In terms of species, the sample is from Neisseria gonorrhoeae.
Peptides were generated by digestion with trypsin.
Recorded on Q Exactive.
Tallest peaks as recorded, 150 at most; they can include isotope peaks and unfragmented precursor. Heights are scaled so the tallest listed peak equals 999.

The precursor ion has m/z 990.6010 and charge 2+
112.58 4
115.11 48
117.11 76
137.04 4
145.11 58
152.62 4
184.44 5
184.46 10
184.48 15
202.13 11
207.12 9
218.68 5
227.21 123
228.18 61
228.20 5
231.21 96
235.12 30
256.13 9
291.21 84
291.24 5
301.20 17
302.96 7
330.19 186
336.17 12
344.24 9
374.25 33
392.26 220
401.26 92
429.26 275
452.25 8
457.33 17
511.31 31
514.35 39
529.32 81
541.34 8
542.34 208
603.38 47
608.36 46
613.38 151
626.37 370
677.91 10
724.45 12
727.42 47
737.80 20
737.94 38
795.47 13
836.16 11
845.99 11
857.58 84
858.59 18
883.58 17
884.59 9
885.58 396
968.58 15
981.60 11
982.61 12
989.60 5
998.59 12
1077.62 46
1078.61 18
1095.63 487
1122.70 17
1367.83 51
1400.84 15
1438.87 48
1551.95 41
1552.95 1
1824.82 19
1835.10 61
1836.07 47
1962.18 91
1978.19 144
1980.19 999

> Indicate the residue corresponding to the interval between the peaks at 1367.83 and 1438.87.
The gap is 71.04, which matches alanine (A), residue mass 71.04.

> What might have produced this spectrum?
* (itraq4)-GQVLAK(itraq4)PGTITPHTK(itraq4), probability 99%

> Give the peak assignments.
1980.19: p+
1095.63: y9+
885.58: b6+
626.37: y4+
429.26: b3+
392.26: y2+
542.34: b4+
330.19: b2+
613.38: b5+
401.26: a3+
291.21: y1+
857.58: a6+
529.32: y3+
117.11: reporter ion
145.11: whole tag
1367.83: y10+
1438.87: y11+
115.11: reporter ion
727.42: y5+
1077.62: y9-H2O+
608.36: y4-H2O+
1551.95: y12+
514.35: a4+
374.25: y2-H2O+
511.31: y3-H2O+
235.12: internal PH
1122.70: b9-H2O+
457.33: internal LAK(itraq4)
998.59: y8+
336.17: internal TPH
202.13: b1+
981.60: p-H2O++
677.91: b11++
344.24: internal AK(itraq4)
256.13: internal PGT
207.12: internal PH-CO
1552.95: y12+ isotope

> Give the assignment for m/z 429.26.
The peak at m/z 429.26 belongs to b3+, i.e. the first 3 residues (GQV), charge 1+.

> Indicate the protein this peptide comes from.
Elongation factor Tu (tuf1, Q5F5Q8), residues 290 to 304.

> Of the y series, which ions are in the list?
y1, y2, y3, y4, y5, y8, y9, y10, y11 and y12.